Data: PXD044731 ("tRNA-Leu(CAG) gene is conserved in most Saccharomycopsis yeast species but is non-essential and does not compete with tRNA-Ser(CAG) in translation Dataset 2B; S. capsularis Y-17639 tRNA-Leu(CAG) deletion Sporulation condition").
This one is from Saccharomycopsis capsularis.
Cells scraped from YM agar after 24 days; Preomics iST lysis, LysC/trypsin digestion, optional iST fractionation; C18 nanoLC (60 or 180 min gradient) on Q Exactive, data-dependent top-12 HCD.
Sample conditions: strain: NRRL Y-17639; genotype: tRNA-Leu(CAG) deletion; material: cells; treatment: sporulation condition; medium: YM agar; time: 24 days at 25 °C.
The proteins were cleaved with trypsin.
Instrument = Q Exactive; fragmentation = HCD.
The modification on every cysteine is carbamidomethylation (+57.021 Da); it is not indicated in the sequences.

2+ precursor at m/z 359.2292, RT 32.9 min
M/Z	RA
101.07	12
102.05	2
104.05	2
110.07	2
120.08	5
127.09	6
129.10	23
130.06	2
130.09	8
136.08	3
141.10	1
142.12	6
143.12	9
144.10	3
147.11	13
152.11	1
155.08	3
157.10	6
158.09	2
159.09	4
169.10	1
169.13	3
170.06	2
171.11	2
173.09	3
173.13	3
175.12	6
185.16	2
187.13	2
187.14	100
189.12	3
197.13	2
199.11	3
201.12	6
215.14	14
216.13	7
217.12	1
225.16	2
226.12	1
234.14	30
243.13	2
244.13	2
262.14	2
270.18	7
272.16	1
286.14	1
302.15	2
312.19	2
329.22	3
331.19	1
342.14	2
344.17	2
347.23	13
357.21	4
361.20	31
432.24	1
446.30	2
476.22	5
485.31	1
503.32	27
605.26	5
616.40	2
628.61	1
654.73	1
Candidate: TIGVLSK - 0.70; alternatively TIGVISK - 0.30
Leucine and isoleucine cannot be told apart here.
Annotated peaks (first sequence): y1-H2O at 129.10, y1-NH3 at 130.09, internal IG-CO at 143.12, y1 at 147.11, internal GV at 157.10, internal IG at 171.11, internal LS-CO at 173.13, a2 at 187.14, b2-H2O at 197.13, internal LS at 201.12, b2 at 215.14, y2-H2O at 216.13, y2-NH3 at 217.12, y2 at 234.14, internal IGV at 270.18, b3 at 272.16, y3-H2O at 329.22, y3 at 347.23, internal GVLS at 357.21, y4 at 446.30, y5-H2O at 485.31, y5 at 503.32, y6 at 616.40